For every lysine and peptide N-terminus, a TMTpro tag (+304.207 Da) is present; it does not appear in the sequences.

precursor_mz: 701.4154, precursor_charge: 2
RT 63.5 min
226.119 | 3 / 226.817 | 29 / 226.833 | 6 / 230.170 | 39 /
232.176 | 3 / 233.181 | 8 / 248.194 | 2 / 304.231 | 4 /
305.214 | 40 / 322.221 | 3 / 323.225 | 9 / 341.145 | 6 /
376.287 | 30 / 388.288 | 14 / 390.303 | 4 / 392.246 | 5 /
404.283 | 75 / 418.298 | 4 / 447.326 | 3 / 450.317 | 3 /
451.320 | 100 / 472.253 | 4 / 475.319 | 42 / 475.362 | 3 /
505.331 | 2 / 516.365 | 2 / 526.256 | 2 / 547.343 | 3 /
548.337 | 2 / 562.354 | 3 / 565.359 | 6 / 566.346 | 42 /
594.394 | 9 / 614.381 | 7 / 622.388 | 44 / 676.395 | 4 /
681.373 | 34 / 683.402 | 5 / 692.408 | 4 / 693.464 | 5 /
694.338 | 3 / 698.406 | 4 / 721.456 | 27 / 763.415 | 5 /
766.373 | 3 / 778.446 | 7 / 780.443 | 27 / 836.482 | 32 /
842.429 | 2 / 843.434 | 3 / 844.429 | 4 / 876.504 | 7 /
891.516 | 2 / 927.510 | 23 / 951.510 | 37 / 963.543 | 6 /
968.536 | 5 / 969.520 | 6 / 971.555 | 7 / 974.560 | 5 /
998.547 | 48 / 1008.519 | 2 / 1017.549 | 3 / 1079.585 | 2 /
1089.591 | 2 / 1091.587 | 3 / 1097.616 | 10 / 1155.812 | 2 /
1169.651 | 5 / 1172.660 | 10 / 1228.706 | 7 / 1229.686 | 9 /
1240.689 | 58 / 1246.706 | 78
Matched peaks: 451.320: y1+, 566.346: y2+, 681.373: y3+, 780.443: y4+, 927.510: y5+, 998.547: y6+, 404.283: b1+, 475.319: b2+, 622.388: b3+, 721.456: b4+, 836.482: b5+, 951.510: b6+, 548.337: y2-H2O+, 763.415: y4-NH3+, 376.287: a1+, 447.326: a2+, 594.394: a3+, 693.464: a4+, 692.408: parent-H2O++, 305.214: cleaved tag
Candidates, best first:
1) VAFVDDK (99%)
Precursor error: +0.1 ppm | Bonds covered: 6 of 6 | From protein: Alkylphosphonate ABC transporter (B9G79_14220, A0A1Z3NAY7) | Species: Bdellovibrio bacteriovorus
Probable second peptide in the scan: SIGNTVSPQDVMNK, 3+, precursor 700.05. Ions: 505.331: b2+, 562.354: b3+, 565.359: y2+, 676.395: b4+, 876.504: b6+, 963.543: b7+

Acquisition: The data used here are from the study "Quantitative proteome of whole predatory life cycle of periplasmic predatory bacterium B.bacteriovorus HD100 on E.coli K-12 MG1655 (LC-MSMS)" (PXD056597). Organism: Bdellovibrio bacteriovorus HD100. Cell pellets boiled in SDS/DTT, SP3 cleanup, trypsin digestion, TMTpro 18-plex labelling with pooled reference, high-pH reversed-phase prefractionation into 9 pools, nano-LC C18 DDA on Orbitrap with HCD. The sample: strain: HD100 and K-12 MG1655; material: cell pellet; genotype: wild type; medium: Ca/HEPES buffer. The proteins had been digested by trypsin. The instrument in this experiment was Orbitrap Fusion Lumos.